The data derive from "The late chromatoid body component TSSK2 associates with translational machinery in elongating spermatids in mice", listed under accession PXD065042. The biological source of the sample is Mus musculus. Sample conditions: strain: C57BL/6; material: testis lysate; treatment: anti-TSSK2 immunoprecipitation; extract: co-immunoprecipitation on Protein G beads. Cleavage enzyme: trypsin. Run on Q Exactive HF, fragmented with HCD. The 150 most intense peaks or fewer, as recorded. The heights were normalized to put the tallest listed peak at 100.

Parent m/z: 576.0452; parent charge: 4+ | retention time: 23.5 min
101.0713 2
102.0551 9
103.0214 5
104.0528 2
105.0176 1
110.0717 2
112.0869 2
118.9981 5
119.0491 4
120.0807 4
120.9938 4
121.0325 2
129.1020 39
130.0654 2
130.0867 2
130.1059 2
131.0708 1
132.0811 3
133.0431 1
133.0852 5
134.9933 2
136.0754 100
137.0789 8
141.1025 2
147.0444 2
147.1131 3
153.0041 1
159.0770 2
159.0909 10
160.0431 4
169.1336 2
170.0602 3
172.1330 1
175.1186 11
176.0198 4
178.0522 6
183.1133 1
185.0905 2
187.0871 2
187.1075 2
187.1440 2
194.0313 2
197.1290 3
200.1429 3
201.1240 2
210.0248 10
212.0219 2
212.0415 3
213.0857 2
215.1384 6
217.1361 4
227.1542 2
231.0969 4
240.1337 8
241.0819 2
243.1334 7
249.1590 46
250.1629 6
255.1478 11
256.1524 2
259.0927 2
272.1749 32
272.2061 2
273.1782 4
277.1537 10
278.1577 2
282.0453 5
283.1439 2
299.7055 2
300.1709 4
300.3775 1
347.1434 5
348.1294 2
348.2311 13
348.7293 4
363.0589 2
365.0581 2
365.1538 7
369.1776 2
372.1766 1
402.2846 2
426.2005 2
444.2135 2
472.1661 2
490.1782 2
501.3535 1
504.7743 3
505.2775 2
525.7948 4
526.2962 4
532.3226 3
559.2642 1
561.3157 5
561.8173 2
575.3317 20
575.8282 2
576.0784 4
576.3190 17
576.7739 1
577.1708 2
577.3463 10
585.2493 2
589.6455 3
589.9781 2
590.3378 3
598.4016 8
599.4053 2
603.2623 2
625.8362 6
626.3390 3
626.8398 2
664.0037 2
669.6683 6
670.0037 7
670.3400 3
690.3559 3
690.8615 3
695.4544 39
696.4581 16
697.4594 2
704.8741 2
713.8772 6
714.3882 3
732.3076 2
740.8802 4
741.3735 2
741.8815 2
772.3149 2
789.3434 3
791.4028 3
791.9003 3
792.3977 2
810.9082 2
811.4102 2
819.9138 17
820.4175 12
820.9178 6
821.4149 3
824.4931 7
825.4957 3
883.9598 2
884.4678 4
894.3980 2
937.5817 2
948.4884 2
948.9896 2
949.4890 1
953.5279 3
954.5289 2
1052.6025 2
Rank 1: YLEEKGTTEEIC[+57.0215]QIYLRR [99%]
Mods: carbamidomethylation on C12 | Monoisotopic mass: 2300.1471 Da | Precursor mass error: +2.0 ppm | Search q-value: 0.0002 | Precursor neutral mass: 2300.152 Da | Stretches of unproven order: Y1-L2, C12-R17
Ions assigned: y1 at 175.1186; y7²⁺ at 504.7743; y8²⁺ at 561.3157; y9²⁺ at 625.8362; y10²⁺ at 690.3559; y11²⁺ at 740.8802; y12²⁺ at 791.4028; y13²⁺ at 819.9138; y14²⁺ at 883.9598; y14³⁺ at 589.6455; y15²⁺ at 948.4884; b2 at 277.1537; y4-NH3 at 590.3378; y13-H2O²⁺ at 810.9082; y13-NH3²⁺ at 811.4102; a2 at 249.1590; int(LEE) at 372.1766; Q immonium at 101.0713; E immonium at 102.0551; R-NH3 immonium at 112.0869; C(cam) immonium at 133.0431; Y immonium at 136.0754; Y immonium+i at 137.0789; a2+i at 250.1629; b2+i at 278.1577; y7²⁺+i at 505.2775; y8²⁺+i at 561.8173; y14³⁺+i at 589.9781; y9²⁺+i at 626.3390; y9²⁺+2i at 626.8398; y10²⁺+i at 690.8615; y12²⁺+i at 791.9003; y12²⁺+2i at 792.3977; y13²⁺+i at 820.4175; y13²⁺+2i at 820.9178; y13²⁺+3i at 821.4149; y14²⁺+i at 884.4678; y15²⁺+i at 948.9896; y15²⁺+2i at 949.4890